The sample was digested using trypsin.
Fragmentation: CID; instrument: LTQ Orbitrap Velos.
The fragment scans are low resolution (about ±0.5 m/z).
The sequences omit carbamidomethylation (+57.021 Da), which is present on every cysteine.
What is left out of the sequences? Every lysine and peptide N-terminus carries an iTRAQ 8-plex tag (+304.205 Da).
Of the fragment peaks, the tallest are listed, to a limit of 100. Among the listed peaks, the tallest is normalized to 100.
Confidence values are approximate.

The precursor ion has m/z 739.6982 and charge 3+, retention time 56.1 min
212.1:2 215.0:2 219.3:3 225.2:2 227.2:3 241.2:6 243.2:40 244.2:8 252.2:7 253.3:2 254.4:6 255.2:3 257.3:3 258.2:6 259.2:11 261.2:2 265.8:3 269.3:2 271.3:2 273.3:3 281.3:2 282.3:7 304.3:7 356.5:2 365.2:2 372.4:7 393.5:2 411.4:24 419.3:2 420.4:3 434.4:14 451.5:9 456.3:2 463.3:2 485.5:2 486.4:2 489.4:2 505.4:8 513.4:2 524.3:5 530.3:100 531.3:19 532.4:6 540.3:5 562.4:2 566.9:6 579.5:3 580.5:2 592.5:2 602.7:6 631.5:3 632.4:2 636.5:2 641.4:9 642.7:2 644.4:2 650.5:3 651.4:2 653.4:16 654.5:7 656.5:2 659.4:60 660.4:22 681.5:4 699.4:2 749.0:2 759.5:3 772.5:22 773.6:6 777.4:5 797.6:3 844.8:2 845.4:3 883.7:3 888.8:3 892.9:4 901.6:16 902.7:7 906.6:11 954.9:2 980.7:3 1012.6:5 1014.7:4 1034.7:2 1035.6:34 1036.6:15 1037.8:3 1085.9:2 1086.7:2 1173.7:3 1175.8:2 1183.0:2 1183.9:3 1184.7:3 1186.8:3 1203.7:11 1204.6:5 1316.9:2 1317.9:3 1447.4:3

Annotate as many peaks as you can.
m/z 304.3: y2 +ER
m/z 530.3: y4 +PE
m/z 659.4: y5 +E
m/z 772.5: y6 +L
m/z 901.6: y7 +E
m/z 451.5: y7(2+)
m/z 1014.7: y8 +L
m/z 434.4: b1 +E
m/z 505.4: b2 +A
m/z 562.4: b3 +G
m/z 906.6: b6 +SQE
m/z 1035.6: b7 +E
m/z 566.9: b8(2+) +P
m/z 1203.7: b9 +A
m/z 1316.9: b10 +L
m/z 513.4: y4-17
m/z 641.4: y5-18
m/z 631.5: b4-18
m/z 759.5: b5-18
m/z 531.3: y4 iso1
m/z 660.4: y5 iso1
m/z 773.6: y6 iso1
m/z 902.7: y7 iso1
m/z 1036.6: b7 iso1
m/z 1204.6: b9 iso1

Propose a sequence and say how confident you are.
- EAGSQEEPALELEPEER, probability 0.99